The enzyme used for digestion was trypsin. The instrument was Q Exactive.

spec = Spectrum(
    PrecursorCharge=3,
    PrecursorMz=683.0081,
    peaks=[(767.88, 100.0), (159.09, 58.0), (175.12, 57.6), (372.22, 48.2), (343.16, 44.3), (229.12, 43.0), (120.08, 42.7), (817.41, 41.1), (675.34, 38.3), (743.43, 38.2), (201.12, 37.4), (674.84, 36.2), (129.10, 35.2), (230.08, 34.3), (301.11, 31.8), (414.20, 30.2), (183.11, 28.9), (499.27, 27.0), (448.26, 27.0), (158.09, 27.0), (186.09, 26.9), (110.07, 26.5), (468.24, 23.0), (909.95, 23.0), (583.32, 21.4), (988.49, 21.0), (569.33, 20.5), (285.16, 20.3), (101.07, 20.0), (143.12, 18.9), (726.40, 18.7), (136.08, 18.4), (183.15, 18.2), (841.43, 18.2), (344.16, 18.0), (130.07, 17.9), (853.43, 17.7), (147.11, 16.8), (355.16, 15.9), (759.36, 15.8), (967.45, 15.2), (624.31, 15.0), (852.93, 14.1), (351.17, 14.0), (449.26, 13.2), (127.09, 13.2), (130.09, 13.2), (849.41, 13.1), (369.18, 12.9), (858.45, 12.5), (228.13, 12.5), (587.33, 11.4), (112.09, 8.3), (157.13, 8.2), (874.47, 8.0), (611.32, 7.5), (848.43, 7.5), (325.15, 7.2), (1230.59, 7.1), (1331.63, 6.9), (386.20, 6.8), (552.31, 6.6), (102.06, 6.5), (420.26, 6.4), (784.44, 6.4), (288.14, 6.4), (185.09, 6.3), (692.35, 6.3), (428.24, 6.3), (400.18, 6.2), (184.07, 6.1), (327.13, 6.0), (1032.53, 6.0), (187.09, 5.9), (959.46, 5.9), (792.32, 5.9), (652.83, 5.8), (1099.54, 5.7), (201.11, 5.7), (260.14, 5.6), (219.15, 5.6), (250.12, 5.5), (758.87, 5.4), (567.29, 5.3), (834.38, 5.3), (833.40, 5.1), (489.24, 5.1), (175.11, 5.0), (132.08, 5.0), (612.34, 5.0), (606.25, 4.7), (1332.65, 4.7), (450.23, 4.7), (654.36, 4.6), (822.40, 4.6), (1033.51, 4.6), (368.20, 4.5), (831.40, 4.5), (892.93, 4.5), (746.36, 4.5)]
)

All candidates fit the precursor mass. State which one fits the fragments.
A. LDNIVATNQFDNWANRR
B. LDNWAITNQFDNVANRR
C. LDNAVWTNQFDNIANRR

LDNAVWTNQFDNIANRR, choice C.

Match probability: 0.99
Ions assigned: y1 (175.12), y6 (743.43), y6(2+) (372.22), y7 (858.45), y9(2+) (567.29), y10(2+) (624.31), y11(2+) (674.84), y12(2+) (767.88), y13(2+) (817.41), y14(2+) (852.93), y15(2+) (909.95), y16(2+) (967.45), b2 (229.12), b3 (343.16), b4 (414.20), y1-17 (158.09), y3-17 (428.24), y4-17 (499.27), y6-17 (726.40), y7-17 (841.43), y8-17 (988.49), y10-17 (1230.59), y11-17 (1331.63), y12-18(2+) (758.87), y12-17(2+) (759.36), b3-18 (325.15), a2 (201.12), a4 (386.20), int. NA (186.09), int. NI (228.13), int. DN (230.08), int. WT-28 (260.14), int. NAV (285.16), int. WT (288.14), int. DNA (301.11), int. TNQ (344.16), int. DNAV (400.18), Q immonium (101.07), R-17 immonium (112.09), F immonium (120.08), W immonium (159.09), y11(2+) isotope (675.34), y14(2+) isotope (853.43)